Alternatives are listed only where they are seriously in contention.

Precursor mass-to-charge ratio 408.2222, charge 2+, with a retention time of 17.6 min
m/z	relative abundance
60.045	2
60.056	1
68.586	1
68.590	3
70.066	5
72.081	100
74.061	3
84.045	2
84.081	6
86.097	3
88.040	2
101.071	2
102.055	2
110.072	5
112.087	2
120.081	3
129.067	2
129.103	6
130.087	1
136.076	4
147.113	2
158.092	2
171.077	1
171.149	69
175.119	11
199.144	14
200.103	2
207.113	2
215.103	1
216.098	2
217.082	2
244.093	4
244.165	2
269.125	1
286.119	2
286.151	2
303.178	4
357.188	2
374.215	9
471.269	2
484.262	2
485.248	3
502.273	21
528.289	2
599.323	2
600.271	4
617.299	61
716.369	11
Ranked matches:
1. VVDQAQR (0.99)
Modifications: none | Elemental formula: C33H58N12O12 | Precursor mass error: +0.2 ppm | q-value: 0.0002 | Precursor neutral mass: 814.430 Da
Fragment ions: immonium V (72.081), immonium Q-NH3 (84.045), immonium D (88.040), immonium Q (101.071), immonium R-NH3 (112.087), y1-NH3 (158.092), a2 (171.149), y1 (175.119), b2 (199.144), QA internal (200.103), VD internal (215.103), DQ-CO internal (216.098), DQ internal (244.093), y2-NH3 (286.151), y2 (303.178), y3-NH3 (357.188), y3 (374.215), y4-H2O (484.262), y4-NH3 (485.248), y4 (502.273), y5-NH3 (600.271), y5 (617.299), y6 (716.369)

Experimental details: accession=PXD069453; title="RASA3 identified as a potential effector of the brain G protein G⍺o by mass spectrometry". The origin of the sample is Mus musculus. Enzyme used for proteolysis: trypsin. For these measurements the instrument was Q Exactive Plus and fragmentation was done by HCD.